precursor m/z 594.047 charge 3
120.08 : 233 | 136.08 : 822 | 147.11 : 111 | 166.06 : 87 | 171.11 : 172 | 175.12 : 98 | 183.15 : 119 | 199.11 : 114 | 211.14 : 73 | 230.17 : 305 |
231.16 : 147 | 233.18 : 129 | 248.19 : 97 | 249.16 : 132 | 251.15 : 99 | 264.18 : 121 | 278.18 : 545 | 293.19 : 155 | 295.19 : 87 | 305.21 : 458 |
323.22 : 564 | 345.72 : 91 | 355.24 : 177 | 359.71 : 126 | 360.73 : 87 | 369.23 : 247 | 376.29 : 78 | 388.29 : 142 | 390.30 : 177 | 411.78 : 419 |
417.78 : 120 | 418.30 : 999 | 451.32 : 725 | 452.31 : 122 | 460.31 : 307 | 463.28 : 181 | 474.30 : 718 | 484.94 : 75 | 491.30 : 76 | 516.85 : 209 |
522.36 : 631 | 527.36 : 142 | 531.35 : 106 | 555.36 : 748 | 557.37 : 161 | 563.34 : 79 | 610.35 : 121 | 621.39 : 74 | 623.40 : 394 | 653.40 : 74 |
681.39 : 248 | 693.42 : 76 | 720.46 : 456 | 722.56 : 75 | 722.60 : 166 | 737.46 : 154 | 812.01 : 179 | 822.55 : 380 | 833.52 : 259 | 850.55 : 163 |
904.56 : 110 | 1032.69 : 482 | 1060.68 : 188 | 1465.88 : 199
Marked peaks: 451.32 (y1) | 522.36 (y2) | 623.40 (y3) | 720.46 (y4) | 360.73 (y4++) | 231.16 (b1++) | 737.46 (b3) | 369.23 (b3++) | 850.55 (b4) | 474.30 (b5++) | 1060.68 (b6) | 557.37 (b2-NH3) | 833.52 (b4-NH3) | 822.55 (a4) | 1032.69 (a6) | 136.08 (Imm-Y) | 305.21 (intact tag)
Call: (tmtpro)-RIYIPLPTAK(tmtpro) [0.99]
Modifications: a TMTpro tag on the N-terminus and a TMTpro tag on K10 | Elemental formula: C72[13C]14H144N16[15N]4O19 | Monoisotopic mass: 1779.1268 Da | Source protein: Katanin p60 ATPase-containing subunit A-like 1 (Katnal1, Q5XIK7) | Species: Rattus norvegicus | Precursor neutral mass: 1779.119 Da | Residues the ladder does not order: I2-Y3

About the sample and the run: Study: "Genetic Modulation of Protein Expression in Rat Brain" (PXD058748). The analysed material came from Rattus norvegicus. Protease used: trypsin. MS/MS on Orbitrap Fusion, fragmentation by HCD.